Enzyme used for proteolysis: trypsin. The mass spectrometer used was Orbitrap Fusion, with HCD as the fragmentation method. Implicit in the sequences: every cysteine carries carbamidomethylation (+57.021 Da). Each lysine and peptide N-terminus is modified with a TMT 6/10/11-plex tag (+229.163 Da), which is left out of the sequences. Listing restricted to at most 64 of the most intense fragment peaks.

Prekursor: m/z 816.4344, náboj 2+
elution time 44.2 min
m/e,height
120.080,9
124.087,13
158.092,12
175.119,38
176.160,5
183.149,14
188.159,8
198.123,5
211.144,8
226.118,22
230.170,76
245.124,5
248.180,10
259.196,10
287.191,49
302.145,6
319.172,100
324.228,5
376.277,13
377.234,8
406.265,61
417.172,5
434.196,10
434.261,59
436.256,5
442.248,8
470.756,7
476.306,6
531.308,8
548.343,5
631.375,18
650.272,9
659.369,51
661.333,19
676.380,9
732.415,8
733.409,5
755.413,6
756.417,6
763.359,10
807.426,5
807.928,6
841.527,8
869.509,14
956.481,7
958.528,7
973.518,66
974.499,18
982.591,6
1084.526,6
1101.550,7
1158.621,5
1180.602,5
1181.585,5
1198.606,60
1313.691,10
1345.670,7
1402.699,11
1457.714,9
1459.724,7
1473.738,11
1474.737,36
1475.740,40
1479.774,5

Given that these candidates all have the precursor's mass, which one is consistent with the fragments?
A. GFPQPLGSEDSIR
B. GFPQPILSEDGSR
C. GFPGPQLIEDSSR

GFPQPILSEDGSR, candidate B. Counting the matched b and y ions gives 11 for A, 16 for B and 7 for C.

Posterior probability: 0.99
Identified fragments: {"y3": 319.17, "intact tag": 230.17, "a2": 406.27, "y11": 1198.61, "b2": 434.26, "b4": 659.37, "b1": 287.19, "y1": 175.12, "int(PQ)": 226.12, "a4": 631.38, "b6": 869.51, "int(PI-CO)": 183.15, "y1-NH3": 158.09, "y4": 434.20, "b10": 1313.69, "y7": 763.36, "a1": 259.20, "F immonium": 120.08, "y6": 650.27, "b3": 531.31, "int(PI)": 211.14, "y12": 1345.67, "y10": 1101.55, "b5": 756.42, "precursor-H2O++ iso1": 807.93, "y3-NH3": 302.15, "y10-NH3": 1084.53, "b7": 982.59, "precursor-H2O++": 807.43, "y11-NH3": 1181.59, "y4-NH3": 417.17, "int(PQPI)": 436.26, "y2-NH3": 245.12, "y11-H2O": 1180.60, "int(PIL)": 324.23, "int(PQ-CO)": 198.12}